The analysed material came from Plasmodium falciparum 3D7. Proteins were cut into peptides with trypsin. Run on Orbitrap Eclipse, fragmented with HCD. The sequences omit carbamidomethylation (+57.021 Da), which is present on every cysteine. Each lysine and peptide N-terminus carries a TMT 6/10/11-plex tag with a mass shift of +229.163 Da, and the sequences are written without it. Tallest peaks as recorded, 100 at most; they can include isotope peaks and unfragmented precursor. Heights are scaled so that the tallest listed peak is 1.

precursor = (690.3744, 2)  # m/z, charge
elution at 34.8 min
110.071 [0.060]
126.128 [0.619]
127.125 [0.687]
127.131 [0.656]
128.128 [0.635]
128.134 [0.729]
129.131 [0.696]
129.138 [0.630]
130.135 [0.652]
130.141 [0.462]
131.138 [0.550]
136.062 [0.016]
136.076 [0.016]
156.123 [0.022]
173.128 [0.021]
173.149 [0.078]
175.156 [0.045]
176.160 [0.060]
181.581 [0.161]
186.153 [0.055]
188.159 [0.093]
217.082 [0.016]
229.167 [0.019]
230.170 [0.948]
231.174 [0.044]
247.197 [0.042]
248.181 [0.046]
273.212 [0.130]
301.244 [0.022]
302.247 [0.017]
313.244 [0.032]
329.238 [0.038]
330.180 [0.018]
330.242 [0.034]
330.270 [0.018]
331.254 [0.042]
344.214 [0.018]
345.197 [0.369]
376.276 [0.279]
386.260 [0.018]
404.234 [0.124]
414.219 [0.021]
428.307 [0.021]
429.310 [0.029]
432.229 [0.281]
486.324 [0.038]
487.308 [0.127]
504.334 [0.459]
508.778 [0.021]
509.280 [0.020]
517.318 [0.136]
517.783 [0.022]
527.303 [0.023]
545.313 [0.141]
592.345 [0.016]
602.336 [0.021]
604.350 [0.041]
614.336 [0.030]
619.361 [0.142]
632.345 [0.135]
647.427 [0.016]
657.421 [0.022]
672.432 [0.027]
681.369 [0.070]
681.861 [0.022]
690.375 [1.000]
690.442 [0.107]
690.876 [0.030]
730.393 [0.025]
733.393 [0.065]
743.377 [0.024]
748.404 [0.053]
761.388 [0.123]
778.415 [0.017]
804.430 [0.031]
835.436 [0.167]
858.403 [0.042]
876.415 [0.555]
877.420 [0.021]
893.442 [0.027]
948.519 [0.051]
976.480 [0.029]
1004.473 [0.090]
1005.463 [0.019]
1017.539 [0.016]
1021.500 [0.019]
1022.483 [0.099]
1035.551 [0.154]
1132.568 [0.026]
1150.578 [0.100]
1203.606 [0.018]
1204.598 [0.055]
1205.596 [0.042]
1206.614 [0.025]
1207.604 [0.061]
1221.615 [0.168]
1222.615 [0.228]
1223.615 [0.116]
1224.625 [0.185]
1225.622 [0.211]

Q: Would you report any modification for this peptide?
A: No, none.

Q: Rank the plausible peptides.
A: DSLSEDQK (prob. 99%)

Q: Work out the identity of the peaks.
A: reporter = 126.128; reporter = 127.125; reporter = 127.131; reporter = 128.128; reporter = 128.134; reporter = 129.131; reporter = 129.138; reporter = 130.135; reporter = 130.141; reporter = 131.138; internal SE = 217.082; tag ion = 230.170; tag ion isotope = 231.174; b1 = 345.197; y1 = 376.276; a2 = 404.234; b2-H2O = 414.219; b2 = 432.229; y2-H2O = 486.324; y2-NH3 = 487.308; y2 = 504.334; a3 = 517.318; b3-H2O = 527.303; b3 = 545.313; y3-NH3 = 602.336; a4 = 604.350; b4-H2O = 614.336; y3 = 619.361; b4 = 632.345; p-H2O++ = 681.369; p-NH3++ = 681.861; p++ = 690.375; p++ isotope = 690.876; y4-H2O = 730.393; a5 = 733.393; b5-H2O = 743.377; y4 = 748.404; b5 = 761.388; y5 = 835.436; b6-H2O = 858.403; b6 = 876.415; b6 isotope = 877.420; y6 = 948.519; a7 = 976.480; b7 = 1004.473; y7-H2O = 1017.539; y7 = 1035.551

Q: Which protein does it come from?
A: V-type proton ATPase catalytic subunit A (vapA, Q76NM6), residues 493 to 500.

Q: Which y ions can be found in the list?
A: y1, y2, y3, y4, y5, y6 and y7.

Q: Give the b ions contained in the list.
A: b1, b2, b3, b4, b5, b6 and b7.